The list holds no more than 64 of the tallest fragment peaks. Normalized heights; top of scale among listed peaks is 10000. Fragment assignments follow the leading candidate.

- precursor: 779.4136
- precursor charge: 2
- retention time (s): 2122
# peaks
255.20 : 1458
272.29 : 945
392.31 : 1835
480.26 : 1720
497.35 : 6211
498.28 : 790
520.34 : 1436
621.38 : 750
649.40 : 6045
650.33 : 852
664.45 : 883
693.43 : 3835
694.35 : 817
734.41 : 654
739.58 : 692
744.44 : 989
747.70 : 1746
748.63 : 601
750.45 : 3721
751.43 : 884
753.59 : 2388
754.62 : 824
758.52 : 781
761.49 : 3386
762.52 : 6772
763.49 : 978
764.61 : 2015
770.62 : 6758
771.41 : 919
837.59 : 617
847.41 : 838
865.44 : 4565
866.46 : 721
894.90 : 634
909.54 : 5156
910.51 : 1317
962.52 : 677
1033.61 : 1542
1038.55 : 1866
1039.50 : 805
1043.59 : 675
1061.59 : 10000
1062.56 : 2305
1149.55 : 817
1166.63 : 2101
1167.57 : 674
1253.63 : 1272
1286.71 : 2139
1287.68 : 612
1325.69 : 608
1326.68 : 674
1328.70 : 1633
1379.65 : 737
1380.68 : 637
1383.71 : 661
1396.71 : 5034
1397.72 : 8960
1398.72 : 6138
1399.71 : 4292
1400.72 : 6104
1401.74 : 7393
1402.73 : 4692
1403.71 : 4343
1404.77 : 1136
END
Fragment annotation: y2 +PR (272.29), y4 +PQ (497.35), y6 +PV (693.43), y8 +ES (909.54), y9 +E (1038.55), y10 +Q (1166.63), b1 +[+304.2071]-S (392.31), b2 +Q (520.34), b3 +E (649.40), b5 +ES (865.44), b6 +P (962.52), b7 +V (1061.59), b9 +PQ (1286.71), b10 +P (1383.71), y2-NH3 (255.20), y4-NH3 (480.26), y10-NH3 (1149.55), b4-NH3 (761.49), b5-H2O (847.41), b7-H2O (1043.59), a3 (621.38), a4 (750.45), a5 (837.59), a7 (1033.61), p-H2O 2+ (770.62), y4 isotope (498.28), b3 isotope (650.33), y6 isotope (694.35), b5 isotope (866.46), y8 isotope (910.51), y9 isotope (1039.50), b7 isotope (1062.56), y10 isotope (1167.57), b9 isotope (1287.68)
Top candidate: [+304.2071]-SQEESPVPQPR
Reliability: 99%
Modified residues: a TMTpro tag on the N-terminus
Elemental formula: C60[13C]7H109N17[15N]2O23
Precursor mass error: +0.5 ppm
Explained intensity: 51%
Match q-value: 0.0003
Order taken from the database: E4-S5, P8-Q9

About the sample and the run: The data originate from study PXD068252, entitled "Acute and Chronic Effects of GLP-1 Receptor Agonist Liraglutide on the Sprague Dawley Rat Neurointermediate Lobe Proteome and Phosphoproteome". Species sampled: Rattus norvegicus. Study of how the GLP-1 receptor agonist liraglutide changes the proteome and phosphoproteome of the rat neurointermediate lobe of the pituitary. Male and female rats received liraglutide or saline vehicle, either once (4 h) or daily for 14 days. Samples were TMT-labelled, pooled and fractionated. Digestion was done with trypsin. Instrument and fragmentation method: Orbitrap Fusion Lumos, CID. The fragment scans are low resolution (about ±0.5 m/z).